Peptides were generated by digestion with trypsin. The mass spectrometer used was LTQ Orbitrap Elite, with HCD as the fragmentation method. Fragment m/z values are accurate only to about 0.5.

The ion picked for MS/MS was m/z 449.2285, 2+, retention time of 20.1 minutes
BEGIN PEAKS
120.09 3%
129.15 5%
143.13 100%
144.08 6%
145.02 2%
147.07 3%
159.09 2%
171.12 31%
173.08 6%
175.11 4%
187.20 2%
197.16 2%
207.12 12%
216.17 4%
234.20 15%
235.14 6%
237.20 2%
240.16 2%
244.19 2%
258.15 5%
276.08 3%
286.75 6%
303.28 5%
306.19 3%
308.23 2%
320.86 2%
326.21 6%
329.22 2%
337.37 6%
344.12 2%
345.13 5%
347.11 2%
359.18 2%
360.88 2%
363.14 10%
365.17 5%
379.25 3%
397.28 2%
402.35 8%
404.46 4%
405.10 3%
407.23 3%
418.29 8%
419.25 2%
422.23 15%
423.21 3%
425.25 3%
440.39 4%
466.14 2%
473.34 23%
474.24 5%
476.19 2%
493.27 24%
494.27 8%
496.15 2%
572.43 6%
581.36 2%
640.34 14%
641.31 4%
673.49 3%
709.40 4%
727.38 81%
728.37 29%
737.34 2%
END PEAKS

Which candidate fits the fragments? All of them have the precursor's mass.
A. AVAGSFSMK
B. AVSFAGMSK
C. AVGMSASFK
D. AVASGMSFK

AVSFAGMSK, labeled B. b and y ions matched in the spectrum: 4 for A, 12 for B, 4 for C and 4 for D.

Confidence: 99%
Peak labels: {"120.09": "immonium F", "129.15": "y1-18", "143.13": "a2", "147.07": "y1", "171.12": "b2", "216.17": "y2-18", "234.20": "y2", "240.16": "b3-18", "258.15": "b3", "365.17": "y3", "422.23": "y4", "423.21": "y4 isotope", "493.27": "y5", "494.27": "y5 isotope", "640.34": "y6", "641.31": "y6 isotope", "709.40": "y7-18", "727.38": "y7", "728.37": "y7 isotope"}